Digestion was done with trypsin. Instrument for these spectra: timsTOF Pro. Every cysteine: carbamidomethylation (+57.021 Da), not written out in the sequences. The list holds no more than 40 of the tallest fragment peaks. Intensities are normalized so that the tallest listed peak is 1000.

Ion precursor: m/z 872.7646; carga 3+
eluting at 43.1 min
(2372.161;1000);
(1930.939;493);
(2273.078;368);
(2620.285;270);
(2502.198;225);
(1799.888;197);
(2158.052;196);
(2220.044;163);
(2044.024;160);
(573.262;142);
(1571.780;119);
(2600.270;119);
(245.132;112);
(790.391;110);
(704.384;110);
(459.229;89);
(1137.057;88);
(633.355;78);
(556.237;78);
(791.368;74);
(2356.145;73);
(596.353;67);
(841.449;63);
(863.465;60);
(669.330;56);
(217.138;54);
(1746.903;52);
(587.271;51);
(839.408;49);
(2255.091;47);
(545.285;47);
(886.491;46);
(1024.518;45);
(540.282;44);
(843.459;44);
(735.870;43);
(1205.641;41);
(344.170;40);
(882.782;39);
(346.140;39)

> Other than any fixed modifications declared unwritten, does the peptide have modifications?
No reportable modification.

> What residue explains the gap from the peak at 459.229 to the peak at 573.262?
Observed 114.033, residue mass 114.043, matched to asparagine (N).

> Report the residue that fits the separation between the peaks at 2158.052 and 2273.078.
Observed 115.026, residue mass 115.027, matched to aspartate (D).

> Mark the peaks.
633.355: y6
704.384: y7
841.449: y8
735.870: y13 2+
1571.780: y14
1799.888: y16
1930.939: y17
2044.024: y18
2158.052: y19
2273.078: y20
1137.057: y20 2+
2372.161: y21
245.132: b2
459.229: b4
573.262: b5
2255.091: y20-H2O
556.237: b5-NH3
669.330: b6-NH3
217.138: a2
346.140: int. MVD

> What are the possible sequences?
LMVDNLMDLTHETYVHATSIGQK (firm, 99%)

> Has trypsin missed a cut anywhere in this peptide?
No, none.

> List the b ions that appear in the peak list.
b2, b4 and b5.

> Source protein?
Vanillate demethylase oxygenase subunit A vanA (vanA, A0A0H3CAL1), residues 156 to 178.

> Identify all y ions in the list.
y6, y7, y8, y13, y14, y16, y17, y18, y19, y20 and y21.